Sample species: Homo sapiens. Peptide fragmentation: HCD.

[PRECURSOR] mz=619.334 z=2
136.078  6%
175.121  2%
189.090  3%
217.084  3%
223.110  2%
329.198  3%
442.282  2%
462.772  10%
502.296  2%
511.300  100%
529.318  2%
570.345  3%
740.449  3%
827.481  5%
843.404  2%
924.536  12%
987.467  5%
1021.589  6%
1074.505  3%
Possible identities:
1. SEPPSGLQLPGR - 99%
PTMs: none
Elemental formula: C53H88N16O18
Residues whose order the peaks leave open: S1-E2, G6-L7, P10-G11
Ions assigned: 175.121 (y1); 189.090 (a2); 217.084 (b2); 329.198 (y3); 442.282 (y4); 462.772 (y9²⁺); 502.296 (y10-H2O²⁺); 511.300 (y10²⁺); 570.345 (y5); 740.449 (y7); 827.481 (y8); 924.536 (y9); 1021.589 (y10)